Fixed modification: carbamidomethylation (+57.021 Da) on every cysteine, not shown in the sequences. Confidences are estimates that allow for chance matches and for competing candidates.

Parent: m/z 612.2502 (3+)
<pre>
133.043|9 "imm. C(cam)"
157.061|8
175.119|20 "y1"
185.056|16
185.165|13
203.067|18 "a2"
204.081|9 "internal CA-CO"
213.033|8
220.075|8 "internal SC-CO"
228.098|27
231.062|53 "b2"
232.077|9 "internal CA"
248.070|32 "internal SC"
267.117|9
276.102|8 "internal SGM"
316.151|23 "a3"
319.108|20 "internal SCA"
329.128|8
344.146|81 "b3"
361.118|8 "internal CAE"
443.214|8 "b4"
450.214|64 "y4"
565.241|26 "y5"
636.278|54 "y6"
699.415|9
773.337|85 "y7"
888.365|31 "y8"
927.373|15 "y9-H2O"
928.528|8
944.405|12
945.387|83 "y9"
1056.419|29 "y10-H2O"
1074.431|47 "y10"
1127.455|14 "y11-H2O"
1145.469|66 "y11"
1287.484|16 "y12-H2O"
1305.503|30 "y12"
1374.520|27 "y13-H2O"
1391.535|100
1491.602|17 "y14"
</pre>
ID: DDLVSCAEGN[+0.9840]HADSGMR (confidence 98%)
PTMs: deamidation on N10
Formula: C70H111N23O31S2
Calculated mass: 1833.7258 Da
Precursor mass error: +1.6 ppm
Share of listed intensity explained: 81%
Bonds covered: 13 of 16
Residues whose order the peaks leave open: S14-M16

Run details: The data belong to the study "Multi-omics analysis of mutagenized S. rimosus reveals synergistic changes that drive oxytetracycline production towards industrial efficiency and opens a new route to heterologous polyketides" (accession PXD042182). Origin (species): Streptomyces rimosus subsp. rimosus. Sample conditions: material: cells. The peptides result from digestion with trypsin. The instrument in this experiment was Q Exactive HF. Fragments with a clear isotope pattern were recalculated as singly charged ions.